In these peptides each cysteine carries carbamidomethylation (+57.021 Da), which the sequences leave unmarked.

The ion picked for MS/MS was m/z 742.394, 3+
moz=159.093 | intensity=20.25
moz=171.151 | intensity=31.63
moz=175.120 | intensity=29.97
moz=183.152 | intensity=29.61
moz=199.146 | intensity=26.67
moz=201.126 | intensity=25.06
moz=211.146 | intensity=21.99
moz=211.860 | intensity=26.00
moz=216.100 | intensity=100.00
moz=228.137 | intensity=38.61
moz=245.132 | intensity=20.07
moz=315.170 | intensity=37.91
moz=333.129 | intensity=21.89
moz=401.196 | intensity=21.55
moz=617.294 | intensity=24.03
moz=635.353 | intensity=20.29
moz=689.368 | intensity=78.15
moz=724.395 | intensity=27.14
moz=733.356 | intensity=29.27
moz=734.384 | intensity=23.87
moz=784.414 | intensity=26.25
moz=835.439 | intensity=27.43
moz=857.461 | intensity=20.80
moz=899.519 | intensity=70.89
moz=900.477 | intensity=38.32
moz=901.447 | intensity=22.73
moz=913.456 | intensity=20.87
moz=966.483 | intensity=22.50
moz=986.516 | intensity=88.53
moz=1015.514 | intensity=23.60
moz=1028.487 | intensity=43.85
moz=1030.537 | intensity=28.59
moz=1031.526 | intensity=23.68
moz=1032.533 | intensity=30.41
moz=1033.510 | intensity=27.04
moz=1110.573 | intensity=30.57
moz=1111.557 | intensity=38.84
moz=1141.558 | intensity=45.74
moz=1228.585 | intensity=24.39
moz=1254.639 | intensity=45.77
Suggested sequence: SQVVGICQVLLDEGALCHVK (confidence 0.90)
PTMs: only the fixed ones
Elemental formula: C95H161N27O30S2
Monoisotopic mass: 2224.1344 Da
Share of listed intensity explained: 25%
Bonds covered: 7 of 19
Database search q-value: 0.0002
From protein: Rap guanine nucleotide exchange factor 3 (RAPGEF3, O95398)
Location: 150-169
Organism: Homo sapiens
Order taken from the database: S1-Q2, V4-V9, G14-K20
Fragment annotation: 216.100 -> b2+ | 315.170 -> b3+ | 784.414 -> y7+ | 913.456 -> y8+ | 1028.487 -> y9+ | 1031.526 -> b19-NH3++ | 1141.558 -> y10+ | 1254.639 -> y11+

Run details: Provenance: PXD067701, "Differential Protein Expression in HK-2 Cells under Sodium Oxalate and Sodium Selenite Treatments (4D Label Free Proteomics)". Taxonomy: Homo sapiens. Conditions of this sample: strain: HK-2; material: cells. Cleaved with trypsin. Instrument: Q Exactive (fragmentation by HCD).